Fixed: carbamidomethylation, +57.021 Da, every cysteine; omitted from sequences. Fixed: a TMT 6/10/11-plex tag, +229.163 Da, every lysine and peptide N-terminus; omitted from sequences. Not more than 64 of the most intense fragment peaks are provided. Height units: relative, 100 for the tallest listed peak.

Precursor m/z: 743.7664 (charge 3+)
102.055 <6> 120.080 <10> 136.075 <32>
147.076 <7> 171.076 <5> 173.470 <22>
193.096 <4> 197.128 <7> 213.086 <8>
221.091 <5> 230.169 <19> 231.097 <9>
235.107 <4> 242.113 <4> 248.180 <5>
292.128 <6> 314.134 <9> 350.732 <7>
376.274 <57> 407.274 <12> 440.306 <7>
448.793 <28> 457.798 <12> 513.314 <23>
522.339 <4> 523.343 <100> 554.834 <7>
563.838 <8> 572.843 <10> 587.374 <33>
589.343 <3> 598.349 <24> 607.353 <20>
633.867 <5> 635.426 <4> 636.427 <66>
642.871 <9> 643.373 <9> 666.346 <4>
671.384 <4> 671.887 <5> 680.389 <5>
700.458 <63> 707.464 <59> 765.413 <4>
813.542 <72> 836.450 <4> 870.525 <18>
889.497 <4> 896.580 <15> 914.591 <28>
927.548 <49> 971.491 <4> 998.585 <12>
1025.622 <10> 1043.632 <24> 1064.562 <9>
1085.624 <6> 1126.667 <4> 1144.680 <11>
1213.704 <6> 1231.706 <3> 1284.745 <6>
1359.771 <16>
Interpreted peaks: 376.274 y1, 523.343 y2, 636.427 y3, 707.464 y4, 870.525 y5, 927.548 y6, 998.585 y7, 1085.624 y8, 440.306 b2, 587.374 b3, 700.458 b4, 813.542 b5, 914.591 b6, 1043.632 b7, 1144.680 b8, 1231.706 b9, 1359.771 b11, 896.580 b6-H2O, 1025.622 b7-H2O, 1126.667 b8-H2O, 1213.704 b9-H2O, 1284.745 b10-H2O, 193.096 internal-GY-CO, 213.086 internal-TE-H2O, 221.091 internal-GY, 231.097 internal-TE, 235.107 internal-YA, 292.128 internal-AGY, 102.055 imm. E, 120.080 imm. F, 136.075 imm. Y, 230.169 intact tag
Possible sequences:
  PLFILTETSAGYALFK: 99%
Formula: C102[13C]8H171N19[15N]2O27
Precursor mass error: -4.0 ppm
Intensity explained: 73%
Bonds covered: 14 of 15
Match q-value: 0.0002
Protein match: Nucleolar protein 58 (CTHT_0006520, G0RYF6)
Position in protein: 2-17
Taxon: Chaetomium thermophilum
Order not fixed by the main ion series: P1-L2

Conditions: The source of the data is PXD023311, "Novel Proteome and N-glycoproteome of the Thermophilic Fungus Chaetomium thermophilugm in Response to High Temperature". Sample species: Thermochaetoides thermophila. Digest: trypsin. Data were collected with HCD fragmentation on Q Exactive Plus.